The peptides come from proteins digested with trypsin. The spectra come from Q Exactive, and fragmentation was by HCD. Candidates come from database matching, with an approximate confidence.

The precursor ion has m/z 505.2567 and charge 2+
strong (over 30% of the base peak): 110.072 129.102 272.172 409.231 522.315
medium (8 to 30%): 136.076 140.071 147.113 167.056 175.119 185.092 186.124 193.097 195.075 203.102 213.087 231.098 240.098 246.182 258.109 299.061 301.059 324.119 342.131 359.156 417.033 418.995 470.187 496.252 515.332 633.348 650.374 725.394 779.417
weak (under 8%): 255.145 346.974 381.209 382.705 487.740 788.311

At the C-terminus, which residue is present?
Arginine, R.

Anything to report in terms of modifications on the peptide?
No modifications to list.

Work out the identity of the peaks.
272.17 y2; 409.23 y3; 522.32 y4; 110.07 imm. H; 650.37 y5; 779.42 y6; 175.12 y1; 213.09 b2-H2O; 203.10 a2; 470.19 b4-H2O; 342.13 b3-H2O; 359.16 int TEQ; 240.10 int EQ-H2O; 231.10 b2; 258.11 int EQ; 496.25 p-H2O^2; 633.35 y5-NH3; 255.15 y2-NH3; 381.21 y6-H2O^2

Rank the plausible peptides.
1) ETEQLHPR [high, 99%]

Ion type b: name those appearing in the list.
b2.

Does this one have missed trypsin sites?
None were missed.

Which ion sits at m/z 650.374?
The ion observed at m/z 650.374 is y5. It represents the last 5 residues (QLHPR), charge 1+.